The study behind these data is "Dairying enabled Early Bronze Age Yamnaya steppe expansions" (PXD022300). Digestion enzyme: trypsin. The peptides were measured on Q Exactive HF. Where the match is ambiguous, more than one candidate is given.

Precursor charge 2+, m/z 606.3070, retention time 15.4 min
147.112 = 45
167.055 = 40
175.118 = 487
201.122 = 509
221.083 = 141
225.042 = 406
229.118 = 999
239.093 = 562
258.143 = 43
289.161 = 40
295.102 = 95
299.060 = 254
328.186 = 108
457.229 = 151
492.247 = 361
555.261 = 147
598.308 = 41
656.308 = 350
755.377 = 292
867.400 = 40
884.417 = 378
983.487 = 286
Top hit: VEVEVTHERN
Estimated confidence: 0.99
Competing matches: nothing close
Calculated monoisotopic mass: 1210.5942 Da
Share of listed intensity explained: 63%
Bond coverage: 6 of 9
Measured neutral mass: 1210.599 Da
Peptide ends: one end was not made by the enzyme
Peak annotations: b2 at 229.118, a2 at 201.122, y7 at 884.417, y8(2+) at 492.247, y5 at 656.308, y6 at 755.377, y8 at 983.487, b4 at 457.229, y4 at 555.261, b3 at 328.186, y2 at 289.161, y7-17 at 867.400